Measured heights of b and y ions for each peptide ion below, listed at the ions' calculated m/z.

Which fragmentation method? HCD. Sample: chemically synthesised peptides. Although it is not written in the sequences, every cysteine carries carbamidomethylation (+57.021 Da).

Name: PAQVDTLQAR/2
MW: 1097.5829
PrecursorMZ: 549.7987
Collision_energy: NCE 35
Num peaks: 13
169.097 92 b2
175.119 93 y1
297.156 96 b3
374.215 18 y3
396.224 17 b4
487.299 12 y4
511.251 19 b5
588.346 48 y5
703.373 100 y6
802.442 81 y7
924.479 13 b9
930.500 71 y8
1001.537 87 y9

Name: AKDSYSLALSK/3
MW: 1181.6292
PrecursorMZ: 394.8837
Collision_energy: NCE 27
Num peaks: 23
147.113 16 y1
174.118 1 y3^2
200.139 4 b2
209.637 4 y4^2
234.145 60 y2
266.179 5 y5^2
283.134 1 b5^2
309.695 1 y6^2
315.166 4 b3
326.650 3 b6^2
347.229 39 y3
402.198 8 b4
418.266 100 y4
492.256 1 y9^2
531.350 29 y5
556.303 2 y10^2
565.262 10 b5
618.382 23 y6
652.294 21 b6
765.378 6 b7
781.445 1 y7
836.415 1 b8
983.504 1 y9

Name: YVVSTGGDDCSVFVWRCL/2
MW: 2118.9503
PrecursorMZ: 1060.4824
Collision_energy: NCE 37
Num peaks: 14
263.139 100 b2
292.133 6 y2
362.207 5 b3
448.234 26 y3
449.239 5 b4
634.313 58 y4
733.381 34 y5
880.450 57 y6
979.518 15 y7
1066.550 16 y8
1226.581 25 y9
1341.608 16 y10
1513.656 6 y12
1570.678 22 y13

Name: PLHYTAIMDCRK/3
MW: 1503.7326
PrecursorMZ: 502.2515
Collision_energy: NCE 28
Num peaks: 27
147.113 16 y1
211.144 16 b2
232.126 15 y3^2
289.639 4 y4^2
306.661 6 b5^2
342.179 14 b6^2
348.203 15 b3
355.160 20 y5^2
398.721 3 b7^2
411.702 8 y6^2
447.220 6 y7^2
463.245 30 y3
464.241 8 b8^2
497.744 16 y8^2
511.266 12 b4
578.271 42 y4
579.276 47 y9^2
612.314 7 b5
647.805 100 y10^2
683.351 45 b6
704.347 79 y11^2
709.312 67 y5
796.435 18 b7
822.396 11 y6
893.433 6 y7
994.481 12 y8
1157.544 4 y9